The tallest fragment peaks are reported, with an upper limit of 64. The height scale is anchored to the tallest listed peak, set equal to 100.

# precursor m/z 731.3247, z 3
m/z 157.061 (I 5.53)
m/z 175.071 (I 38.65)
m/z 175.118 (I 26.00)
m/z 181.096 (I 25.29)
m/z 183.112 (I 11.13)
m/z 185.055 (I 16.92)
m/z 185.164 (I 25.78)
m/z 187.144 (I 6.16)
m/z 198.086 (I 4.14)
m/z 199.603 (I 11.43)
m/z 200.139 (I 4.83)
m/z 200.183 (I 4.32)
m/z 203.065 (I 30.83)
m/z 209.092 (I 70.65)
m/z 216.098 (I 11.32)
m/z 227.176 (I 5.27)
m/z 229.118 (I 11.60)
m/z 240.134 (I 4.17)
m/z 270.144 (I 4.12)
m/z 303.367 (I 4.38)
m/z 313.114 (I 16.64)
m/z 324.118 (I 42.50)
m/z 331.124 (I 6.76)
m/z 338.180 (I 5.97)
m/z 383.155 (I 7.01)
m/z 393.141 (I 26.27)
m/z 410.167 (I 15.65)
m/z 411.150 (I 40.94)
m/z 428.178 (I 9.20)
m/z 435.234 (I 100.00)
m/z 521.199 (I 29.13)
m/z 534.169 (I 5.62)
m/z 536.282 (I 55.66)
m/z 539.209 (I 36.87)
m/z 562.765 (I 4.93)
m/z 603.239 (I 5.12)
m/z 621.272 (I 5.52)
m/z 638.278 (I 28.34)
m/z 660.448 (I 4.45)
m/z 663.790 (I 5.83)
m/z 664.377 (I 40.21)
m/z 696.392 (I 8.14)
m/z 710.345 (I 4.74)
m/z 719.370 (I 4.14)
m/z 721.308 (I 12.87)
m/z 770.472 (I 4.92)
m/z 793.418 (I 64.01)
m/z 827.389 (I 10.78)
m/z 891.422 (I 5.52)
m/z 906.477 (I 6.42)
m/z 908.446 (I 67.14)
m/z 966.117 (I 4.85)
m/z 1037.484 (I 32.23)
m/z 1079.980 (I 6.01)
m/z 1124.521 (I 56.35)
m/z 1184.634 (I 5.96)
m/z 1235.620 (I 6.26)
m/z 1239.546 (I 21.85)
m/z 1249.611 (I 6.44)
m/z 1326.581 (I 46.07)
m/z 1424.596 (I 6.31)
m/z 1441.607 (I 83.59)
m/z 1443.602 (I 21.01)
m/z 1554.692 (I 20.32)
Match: [-17.0265]-QPDSQVIDSDSEDEKTPYR, probability 99%
Mods: cyclisation to pyroglutamate on the N-terminus | Mass error: -1.4 ppm | Neutral mass: 2190.952 Da
Ion assignments: internal DS-CO (175.071), y_1 (175.118), a_2 (181.096), internal DS-H2O (185.055), internal SQ-H2O (198.086), internal DS (203.065), b_2 (209.092), internal SQ (216.098), internal ID (229.118), internal DSQ-H2O (313.114), b_3 (324.118), internal DSQ (331.124), y_2 (338.180), a_4 (383.155), b_4-H2O (393.141), b_4 (411.150), internal PDSQ (428.178), y_3 (435.234), b_5-H2O (521.199), y_4 (536.282), b_5 (539.209), y_9^2+ (562.765), b_6 (638.278), y_11^2+ (663.790), y_5 (664.377), y_12^2+ (721.308), y_6 (793.418), y_14^2+ (827.389), y_7 (908.446), y_8 (1037.484), y_9 (1124.521), y_10 (1239.546), y_11 (1326.581), y_12 (1441.607), y_13 (1554.692)

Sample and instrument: The biological source of the sample is Schistosoma mansoni. Conditions of this sample: material: esophageal fragment of adult worm; time: adult, 45 days after mouse infection. Enzymatic digestion was performed using trypsin. The measurements were made on Q Exactive HF.